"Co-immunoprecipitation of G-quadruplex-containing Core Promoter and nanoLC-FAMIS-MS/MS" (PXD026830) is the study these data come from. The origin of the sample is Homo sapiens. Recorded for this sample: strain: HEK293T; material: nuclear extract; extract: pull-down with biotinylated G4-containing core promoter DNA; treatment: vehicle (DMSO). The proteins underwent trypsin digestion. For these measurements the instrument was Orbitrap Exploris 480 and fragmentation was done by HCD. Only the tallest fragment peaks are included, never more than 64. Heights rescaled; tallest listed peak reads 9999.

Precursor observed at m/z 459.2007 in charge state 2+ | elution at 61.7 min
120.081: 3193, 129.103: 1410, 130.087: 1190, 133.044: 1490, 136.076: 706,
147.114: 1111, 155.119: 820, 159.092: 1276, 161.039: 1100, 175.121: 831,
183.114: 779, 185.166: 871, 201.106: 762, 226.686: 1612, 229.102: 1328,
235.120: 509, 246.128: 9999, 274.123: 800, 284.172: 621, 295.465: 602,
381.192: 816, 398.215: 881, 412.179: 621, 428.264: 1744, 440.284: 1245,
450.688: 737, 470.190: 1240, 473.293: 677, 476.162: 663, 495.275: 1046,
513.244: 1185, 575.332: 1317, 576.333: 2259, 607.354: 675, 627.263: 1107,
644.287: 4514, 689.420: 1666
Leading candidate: C(cam)IMDNHK
Match probability: 0.99
Mods: carbamidomethylation on C1; Molecular formula: C36H60N12O12S2; Share of listed intensity explained: 48%; Bond coverage: 5 of 6; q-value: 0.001; From protein: DNA topoisomerase 1 (TOP1, P11387); Location: 341-347; Organism: Homo sapiens; Neutral mass: 916.387 Da
Marked peaks: y1-18 = 129.10, y1-17 = 130.09, a1 = 133.04, y1 = 147.11, a2 = 246.13, b2 = 274.12, y2 = 284.17, y3-17 = 381.19, y3 = 398.22, parent-17^2 = 450.69, y4 = 513.24, y5-17 = 627.26, y5 = 644.29